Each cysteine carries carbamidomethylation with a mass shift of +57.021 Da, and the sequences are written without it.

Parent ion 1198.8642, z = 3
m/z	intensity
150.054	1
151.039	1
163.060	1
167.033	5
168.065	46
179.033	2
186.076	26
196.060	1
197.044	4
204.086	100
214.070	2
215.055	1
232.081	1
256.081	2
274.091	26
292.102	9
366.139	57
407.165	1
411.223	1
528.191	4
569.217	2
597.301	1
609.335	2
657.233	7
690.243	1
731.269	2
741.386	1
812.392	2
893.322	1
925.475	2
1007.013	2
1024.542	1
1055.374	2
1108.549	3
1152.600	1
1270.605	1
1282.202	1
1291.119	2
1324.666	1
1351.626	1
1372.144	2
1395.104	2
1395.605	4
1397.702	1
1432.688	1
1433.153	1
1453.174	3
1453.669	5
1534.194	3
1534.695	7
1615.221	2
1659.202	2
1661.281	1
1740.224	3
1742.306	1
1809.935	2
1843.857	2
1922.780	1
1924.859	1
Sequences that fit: {"LNDTTLQVLNTWYTK, glycosylated (about 1785 Da of glycan, composition uncertain)": 0.90}
Observed mass: 3593.571 Da
Marked peaks: 168.065 = oxonium HexNAc-2H2O, 186.076 = oxonium HexNAc-H2O, 204.086 = oxonium HexNAc, 366.139 = oxonium HexHexNAc, 411.223 = y3, 528.191 = oxonium Hex2HexNAc, 597.301 = y4, 812.392 = y6, 925.475 = y7, 1007.013 = Y1++, 1024.542 = y8, 1108.549 = Y2++, 1152.600 = y9, 1270.605 = Y4++, 1351.626 = Y5++, 1809.935 = Y0

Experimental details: Digested with trypsin. Which fragmentation method? HCD.